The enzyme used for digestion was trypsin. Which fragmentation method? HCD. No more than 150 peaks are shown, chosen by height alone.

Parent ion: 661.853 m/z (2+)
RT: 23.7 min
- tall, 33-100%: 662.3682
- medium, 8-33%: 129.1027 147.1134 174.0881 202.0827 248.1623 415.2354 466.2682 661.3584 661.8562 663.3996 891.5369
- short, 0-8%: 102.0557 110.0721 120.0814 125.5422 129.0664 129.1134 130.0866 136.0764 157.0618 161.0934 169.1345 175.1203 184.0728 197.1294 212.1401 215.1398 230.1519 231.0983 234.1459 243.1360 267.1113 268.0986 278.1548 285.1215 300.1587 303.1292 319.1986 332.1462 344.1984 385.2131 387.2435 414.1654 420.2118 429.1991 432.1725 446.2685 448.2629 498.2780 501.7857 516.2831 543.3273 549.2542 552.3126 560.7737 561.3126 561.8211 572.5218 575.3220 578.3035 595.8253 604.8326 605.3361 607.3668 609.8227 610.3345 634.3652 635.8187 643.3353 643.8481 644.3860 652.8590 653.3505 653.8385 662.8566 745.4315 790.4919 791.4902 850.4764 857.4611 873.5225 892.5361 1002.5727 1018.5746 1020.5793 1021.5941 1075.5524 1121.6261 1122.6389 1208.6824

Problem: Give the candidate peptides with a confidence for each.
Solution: NSTETKPVFATK [secure, 99%]

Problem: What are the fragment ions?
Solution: 102.0557 is imm. E; 120.0814 is imm. F; 129.1027 is y(1)-H2O; 130.0866 is y(1)-NH3; 147.1134 is y(1); 169.1345 is internal-PV-CO; 174.0881 is a(2); 184.0728 is b(2)-H2O; 197.1294 is internal-PV; 202.0827 is b(2); 230.1519 is y(2)-H2O; 231.0983 is internal-TE; 248.1623 is y(2); 285.1215 is b(3)-H2O; 303.1292 is b(3); 319.1986 is y(3); 332.1462 is internal-TET; 344.1984 is internal-PVF; 414.1654 is b(4)-H2O; 415.2354 is internal-PVFA; 420.2118 is b(8)-H2O^2; 432.1725 is b(4); 446.2685 is y(8)^2; 448.2629 is y(4)-H2O; 466.2682 is y(4); 501.7857 is y(9)-H2O^2; 516.2831 is internal-PVFAT; 552.3126 is y(10)-H2O^2; 561.3126 is y(10)^2; 595.8253 is y(11)-H2O^2; 604.8326 is y(11)^2; 605.3361 is y(11)^2 M+1; 644.3860 is y(6)-H2O; 652.8590 is p-H2O^2; 653.3505 is p-NH3^2; 661.8562 is p^2; 790.4919 is y(7); 791.4902 is y(7) M+1; 873.5225 is y(8)-H2O; 891.5369 is y(8); 892.5361 is y(8) M+1; 1002.5727 is y(9)-H2O; 1020.5793 is y(9); 1075.5524 is b(10); 1121.6261 is y(10); 1122.6389 is y(10) M+1

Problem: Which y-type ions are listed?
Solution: y1, y2, y3, y4, y7, y8, y9, y10 and y11.

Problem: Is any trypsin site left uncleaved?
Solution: Count: 0.

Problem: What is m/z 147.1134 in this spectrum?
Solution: m/z: 147.1134 | Ion: y(1) | Description: the last residue (K), charge 1+

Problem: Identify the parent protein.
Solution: Mitochondrial genome maintenance protein MGM101 (MGM101, P32787), residues 42 to 53.